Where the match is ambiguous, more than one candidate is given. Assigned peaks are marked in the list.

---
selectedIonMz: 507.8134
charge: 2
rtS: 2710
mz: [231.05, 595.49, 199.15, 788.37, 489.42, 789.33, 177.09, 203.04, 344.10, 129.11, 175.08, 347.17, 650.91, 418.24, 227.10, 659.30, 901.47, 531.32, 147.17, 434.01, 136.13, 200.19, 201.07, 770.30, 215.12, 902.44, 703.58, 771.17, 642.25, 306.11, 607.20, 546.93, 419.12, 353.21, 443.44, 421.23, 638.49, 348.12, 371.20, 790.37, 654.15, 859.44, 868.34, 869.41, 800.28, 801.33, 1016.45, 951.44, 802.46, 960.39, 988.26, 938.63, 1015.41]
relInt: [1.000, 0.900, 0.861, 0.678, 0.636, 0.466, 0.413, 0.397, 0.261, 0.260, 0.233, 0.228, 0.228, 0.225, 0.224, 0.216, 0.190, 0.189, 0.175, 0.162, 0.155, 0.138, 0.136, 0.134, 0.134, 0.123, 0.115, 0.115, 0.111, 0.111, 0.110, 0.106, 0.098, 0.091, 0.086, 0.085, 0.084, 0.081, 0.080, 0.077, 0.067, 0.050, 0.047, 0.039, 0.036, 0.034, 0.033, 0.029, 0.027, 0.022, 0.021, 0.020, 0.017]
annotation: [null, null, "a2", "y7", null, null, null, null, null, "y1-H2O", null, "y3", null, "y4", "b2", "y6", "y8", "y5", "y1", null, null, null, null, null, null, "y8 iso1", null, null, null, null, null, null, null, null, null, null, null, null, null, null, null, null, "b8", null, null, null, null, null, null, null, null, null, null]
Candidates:
- LLEQLATVK, high, 99%
PTMs: none
Elemental formula: C46H83N11O14
Theoretical neutral mass: 1013.6121 Da
Intensity explained: 32%
Backbone bonds with an ion: 7 of 8
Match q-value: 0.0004
Neutral mass: 1013.612 Da
Stretches of unproven order: T7-V8

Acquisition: Origin (species): Xenopus laevis. The sample: material: egg extract; extract: biotinylated H3.3 N-terminal tail peptide pull-down, streptavidin beads. The proteins were cleaved with trypsin. For these measurements the instrument was Orbitrap Fusion and fragmentation was done by HCD. Low-resolution MS/MS; allow 0.5 m/z on fragment masses.